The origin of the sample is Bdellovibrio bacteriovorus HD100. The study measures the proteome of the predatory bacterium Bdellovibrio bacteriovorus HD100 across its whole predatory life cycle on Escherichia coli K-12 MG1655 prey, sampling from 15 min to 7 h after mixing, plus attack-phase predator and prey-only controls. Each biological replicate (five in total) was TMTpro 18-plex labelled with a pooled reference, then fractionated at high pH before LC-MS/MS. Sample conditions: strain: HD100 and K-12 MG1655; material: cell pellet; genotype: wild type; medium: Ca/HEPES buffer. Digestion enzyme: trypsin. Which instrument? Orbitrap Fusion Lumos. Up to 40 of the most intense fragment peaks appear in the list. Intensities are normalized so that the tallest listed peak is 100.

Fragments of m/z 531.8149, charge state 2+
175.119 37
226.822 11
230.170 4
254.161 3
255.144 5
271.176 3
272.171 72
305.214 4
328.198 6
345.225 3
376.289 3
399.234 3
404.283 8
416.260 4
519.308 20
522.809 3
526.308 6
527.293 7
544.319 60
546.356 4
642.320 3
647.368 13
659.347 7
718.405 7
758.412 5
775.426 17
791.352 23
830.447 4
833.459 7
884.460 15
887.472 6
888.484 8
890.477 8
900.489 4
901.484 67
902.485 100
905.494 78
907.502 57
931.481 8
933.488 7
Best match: (tmtpro)-VDQAGLR, probability 0.99
PTMs: a TMTpro tag on the N-terminus | Monoisotopic mass: 1061.6154 Da | Mass error: -0.1 ppm | Share of listed intensity explained: 29% | Bonds covered: 6 of 6 | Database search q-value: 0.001 | Protein match: FecR protein domain-containing protein (Bd3031, Q6MIW4) | Measured neutral mass: 1061.615 Da
Peak assignments: 175.119 y1+ | 271.176 y2-NH3+ | 305.214 whole tag | 328.198 y3-NH3+ | 345.225 y3+ | 376.289 a1+ | 399.234 y4-NH3+ | 404.283 b1+ | 416.260 y4+ | 519.308 b2+ | 522.809 precursor-H2O++ | 527.293 y5-NH3+ | 544.319 y5+ | 642.320 y6-NH3+ | 647.368 b3+ | 659.347 y6+ | 718.405 b4+ | 775.426 b5+